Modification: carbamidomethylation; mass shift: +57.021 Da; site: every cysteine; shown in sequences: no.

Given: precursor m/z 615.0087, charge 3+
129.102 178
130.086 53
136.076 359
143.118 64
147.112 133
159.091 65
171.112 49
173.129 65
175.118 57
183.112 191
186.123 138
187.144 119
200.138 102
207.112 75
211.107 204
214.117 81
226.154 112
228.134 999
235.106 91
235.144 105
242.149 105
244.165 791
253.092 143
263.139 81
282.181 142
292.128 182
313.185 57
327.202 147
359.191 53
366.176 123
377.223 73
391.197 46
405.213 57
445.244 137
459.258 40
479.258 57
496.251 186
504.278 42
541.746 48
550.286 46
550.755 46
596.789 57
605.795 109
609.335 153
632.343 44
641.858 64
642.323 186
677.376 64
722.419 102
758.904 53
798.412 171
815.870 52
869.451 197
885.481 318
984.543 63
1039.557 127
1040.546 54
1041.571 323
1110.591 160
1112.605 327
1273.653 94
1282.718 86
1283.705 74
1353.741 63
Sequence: LNVYAGLAGVYIIHDPK
How sure: 0.99
Modified residues: none; Chemical formula: C87H135N21O23; Theoretical neutral mass: 1842.0040 Da; Error: +0.2 ppm; Matched intensity: 73%; Backbone bonds with an ion: 14 of 16; Neutral mass: 1842.004 Da; Residues the ladder does not order: L1-N2, G6-L7
Peak labels:
147.112,y1
244.165,y2
359.191,y3
496.251,y4
609.335,y5
722.419,y6
885.481,y7
984.543,y8
1041.571,y9
1112.605,y10
1282.718,y12
641.858,y12++
1353.741,y13
677.376,y13++
758.904,y14++
228.134,b2
327.202,b3
129.102,y1-H2O
130.086,y1-NH3
226.154,y2-H2O
211.107,b2-NH3
200.138,a2
143.118,internal GL-CO
171.112,internal GL
186.123,internal NV-CO
207.112,internal YA-CO
214.117,internal NV
235.106,internal YA
235.144,internal VY-CO
242.149,internal AGL
253.092,internal HD
263.139,internal VY
292.128,internal YAG
313.185,internal AGLA
366.176,internal IHD
391.197,internal VYAG
405.213,internal YAGL
479.258,internal IIHD
136.076,imm. Y

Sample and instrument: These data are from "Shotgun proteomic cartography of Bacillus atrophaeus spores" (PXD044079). The sample under study is from Bacillus atrophaeus ATCC 9372. The peptides result from digestion with trypsin. The experiment used Q Exactive HF as its mass spectrometer.